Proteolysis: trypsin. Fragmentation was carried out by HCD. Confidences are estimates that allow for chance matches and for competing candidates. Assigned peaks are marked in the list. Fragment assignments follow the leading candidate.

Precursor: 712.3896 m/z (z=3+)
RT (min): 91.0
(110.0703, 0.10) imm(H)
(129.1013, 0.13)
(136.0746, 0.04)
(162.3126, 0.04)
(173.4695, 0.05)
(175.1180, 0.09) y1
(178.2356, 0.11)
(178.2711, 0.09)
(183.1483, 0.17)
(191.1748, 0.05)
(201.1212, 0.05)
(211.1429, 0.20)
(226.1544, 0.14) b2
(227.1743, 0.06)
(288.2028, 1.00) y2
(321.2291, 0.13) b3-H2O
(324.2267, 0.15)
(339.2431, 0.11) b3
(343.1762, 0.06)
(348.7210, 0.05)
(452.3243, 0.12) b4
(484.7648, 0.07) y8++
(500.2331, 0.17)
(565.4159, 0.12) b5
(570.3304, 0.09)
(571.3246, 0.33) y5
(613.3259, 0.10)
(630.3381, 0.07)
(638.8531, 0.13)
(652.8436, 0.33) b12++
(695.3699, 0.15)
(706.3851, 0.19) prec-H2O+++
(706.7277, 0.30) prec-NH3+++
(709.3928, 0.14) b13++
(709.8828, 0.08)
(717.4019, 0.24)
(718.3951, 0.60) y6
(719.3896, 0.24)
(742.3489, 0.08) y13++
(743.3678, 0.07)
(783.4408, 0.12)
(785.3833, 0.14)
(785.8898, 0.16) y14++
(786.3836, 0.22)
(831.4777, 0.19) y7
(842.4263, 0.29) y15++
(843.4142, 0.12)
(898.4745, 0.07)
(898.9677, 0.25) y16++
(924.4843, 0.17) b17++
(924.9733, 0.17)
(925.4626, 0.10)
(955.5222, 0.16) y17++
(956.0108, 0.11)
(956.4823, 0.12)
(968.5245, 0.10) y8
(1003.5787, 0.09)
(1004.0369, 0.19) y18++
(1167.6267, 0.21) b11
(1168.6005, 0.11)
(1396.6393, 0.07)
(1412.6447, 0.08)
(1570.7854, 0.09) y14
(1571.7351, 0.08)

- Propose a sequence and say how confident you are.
    KPILISAAEEDHIFPAN[Deamidated]LR | 99%